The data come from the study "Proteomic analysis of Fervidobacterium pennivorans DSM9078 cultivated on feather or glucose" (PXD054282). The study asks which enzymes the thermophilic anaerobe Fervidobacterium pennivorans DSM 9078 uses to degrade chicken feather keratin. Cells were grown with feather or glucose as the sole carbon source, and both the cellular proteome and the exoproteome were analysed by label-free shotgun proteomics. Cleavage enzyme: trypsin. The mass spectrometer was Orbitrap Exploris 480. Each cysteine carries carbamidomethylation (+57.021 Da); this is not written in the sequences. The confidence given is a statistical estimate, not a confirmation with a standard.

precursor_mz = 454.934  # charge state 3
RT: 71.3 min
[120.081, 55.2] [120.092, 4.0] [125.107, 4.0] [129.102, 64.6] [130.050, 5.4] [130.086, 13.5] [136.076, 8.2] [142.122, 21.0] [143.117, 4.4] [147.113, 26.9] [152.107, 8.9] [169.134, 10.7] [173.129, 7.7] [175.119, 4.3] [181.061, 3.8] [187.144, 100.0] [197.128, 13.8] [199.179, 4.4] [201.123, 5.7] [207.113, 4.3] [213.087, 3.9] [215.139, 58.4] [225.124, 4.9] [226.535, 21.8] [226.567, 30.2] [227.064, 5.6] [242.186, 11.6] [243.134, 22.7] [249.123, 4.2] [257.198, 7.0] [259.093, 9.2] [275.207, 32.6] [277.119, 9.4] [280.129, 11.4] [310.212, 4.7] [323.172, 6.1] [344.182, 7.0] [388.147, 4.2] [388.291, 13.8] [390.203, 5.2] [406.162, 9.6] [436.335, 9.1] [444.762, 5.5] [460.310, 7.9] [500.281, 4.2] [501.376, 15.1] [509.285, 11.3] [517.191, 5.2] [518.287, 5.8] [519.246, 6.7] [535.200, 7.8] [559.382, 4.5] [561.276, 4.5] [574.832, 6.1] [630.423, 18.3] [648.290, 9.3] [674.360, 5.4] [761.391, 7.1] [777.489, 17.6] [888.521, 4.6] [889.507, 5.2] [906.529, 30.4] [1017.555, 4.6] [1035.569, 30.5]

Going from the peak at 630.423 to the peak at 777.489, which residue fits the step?
The gap is 147.066, which matches phenylalanine (F), residue mass 147.068.

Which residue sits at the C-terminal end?
That is lysine (K).

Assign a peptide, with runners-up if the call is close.
#1 LTLEEFEIIKK	very high

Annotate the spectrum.
120.08 [Imm-F] | 129.10 [y1-H2O] | 130.09 [y1-NH3] | 147.11 [y1] | 187.14 [a2] | 197.13 [b2-H2O] | 215.14 [b2] | 225.12 [internal LE-H2O] | 242.19 [internal IK] | 243.13 [internal LE] | 249.12 [internal EF-CO] | 257.20 [y2-H2O] | 259.09 [internal EE] | 275.21 [y2] | 277.12 [internal EF] | 310.21 [b3-H2O] | 344.18 [internal TLE] | 388.15 [internal EEF-H2O] | 388.29 [y3] | 390.20 [internal FEI] | 406.16 [internal EEF] | 444.76 [y7-H2O++] | 501.38 [y4] | 509.29 [y8-H2O++] | 518.29 [y8++] | 519.25 [internal LEEF] | 535.20 [internal EEFE] | 574.83 [y9++] | 630.42 [y5] | 777.49 [y6] | 888.52 [y7-H2O] | 889.51 [y7-NH3] | 906.53 [y7] | 1017.56 [y8-H2O] | 1035.57 [y8]

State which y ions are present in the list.
y1, y2, y3, y4, y5, y6, y7, y8 and y9.

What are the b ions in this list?
b2.

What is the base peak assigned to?
At m/z 187.144: a2, corresponding to the first 2 residues (LT), charge 1+, minus CO.